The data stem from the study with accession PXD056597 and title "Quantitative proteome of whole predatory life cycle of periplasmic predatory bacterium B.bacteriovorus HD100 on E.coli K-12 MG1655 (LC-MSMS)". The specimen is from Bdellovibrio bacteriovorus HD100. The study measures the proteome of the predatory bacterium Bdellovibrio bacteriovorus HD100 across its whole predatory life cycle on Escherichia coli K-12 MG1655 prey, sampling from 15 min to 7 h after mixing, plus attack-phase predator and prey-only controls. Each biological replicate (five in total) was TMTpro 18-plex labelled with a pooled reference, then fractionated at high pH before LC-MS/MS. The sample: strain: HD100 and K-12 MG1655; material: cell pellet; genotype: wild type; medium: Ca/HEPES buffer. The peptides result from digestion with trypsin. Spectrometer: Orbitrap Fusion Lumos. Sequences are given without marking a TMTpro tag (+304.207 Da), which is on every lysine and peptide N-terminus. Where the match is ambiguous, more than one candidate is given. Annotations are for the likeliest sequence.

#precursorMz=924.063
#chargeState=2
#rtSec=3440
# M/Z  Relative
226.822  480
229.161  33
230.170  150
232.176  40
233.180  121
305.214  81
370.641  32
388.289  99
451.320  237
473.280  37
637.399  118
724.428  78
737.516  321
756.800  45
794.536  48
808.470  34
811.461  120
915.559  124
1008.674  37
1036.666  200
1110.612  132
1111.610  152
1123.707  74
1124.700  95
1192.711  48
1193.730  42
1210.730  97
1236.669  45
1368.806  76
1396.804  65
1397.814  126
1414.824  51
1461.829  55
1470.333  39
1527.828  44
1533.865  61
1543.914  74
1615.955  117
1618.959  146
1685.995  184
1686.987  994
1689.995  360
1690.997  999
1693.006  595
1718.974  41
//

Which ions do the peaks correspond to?
b1 = 737.516 | y1 = 451.320 | b4 = 1036.666 | y7 isotope = 1111.610 | y7 = 1110.612 | precursor-NH3^2+ = 915.559 | y4 = 811.461 | y2 = 637.399 | b6 = 1210.730 | tag ion = 305.214 | y3 = 724.428 | a7 = 1368.806 | b5 = 1123.707 | b7 = 1396.804 | b6-H2O = 1192.711 | b2 = 794.536 | a4 = 1008.674

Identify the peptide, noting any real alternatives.
KGEISSWK
Posterior probability: 0.99
Runners-up: none

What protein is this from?
2-methylcitrate dehydratase (Bd2500, Q6MKA6), residues 210 to 217.

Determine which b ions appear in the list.
b1, b2, b4, b5, b6 and b7.

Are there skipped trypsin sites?
missed=1; after K1.